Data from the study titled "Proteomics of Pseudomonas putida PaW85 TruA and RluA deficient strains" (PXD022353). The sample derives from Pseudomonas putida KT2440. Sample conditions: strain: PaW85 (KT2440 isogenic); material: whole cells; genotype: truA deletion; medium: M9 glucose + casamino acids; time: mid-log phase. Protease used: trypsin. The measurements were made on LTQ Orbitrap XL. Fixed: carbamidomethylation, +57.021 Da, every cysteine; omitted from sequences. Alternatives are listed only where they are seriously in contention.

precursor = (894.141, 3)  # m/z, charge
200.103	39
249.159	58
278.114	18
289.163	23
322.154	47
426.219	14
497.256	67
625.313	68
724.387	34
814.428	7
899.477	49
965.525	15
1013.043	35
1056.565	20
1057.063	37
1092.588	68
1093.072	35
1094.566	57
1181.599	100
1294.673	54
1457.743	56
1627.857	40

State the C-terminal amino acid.
Arginine, symbol R.

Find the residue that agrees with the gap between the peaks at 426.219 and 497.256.
The gap amounts to 71.037; the matching residue is alanine (A) at residue mass 71.037.

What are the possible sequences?
VAAQQASGGLGLGLYISEQIVQAHGGR 0.99

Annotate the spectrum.
y11 1181.599 | y6 625.313 | y5 497.256 | y10 1094.566 | y13 1457.743 | y12 1294.673 | y17++ 899.477 | y15 1627.857 | internal AQ 200.103 | y21++ 13C 1057.063 | y20++ 1013.043 | y7 724.387 | y3 289.163 | y21++ 1056.565 | y9 965.525 | y4 426.219 | y15++ 814.428

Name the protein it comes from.
histidine kinase (PP_3758, Q88GG6), residues 348 to 374.

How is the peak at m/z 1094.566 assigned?
m/z 1094.566 = y10; the last 10 residues (EQIVQAHGGR), charge 1+.

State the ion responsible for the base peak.
Identity of m/z 1181.599: y11 - the last 11 residues (SEQIVQAHGGR), charge 1+.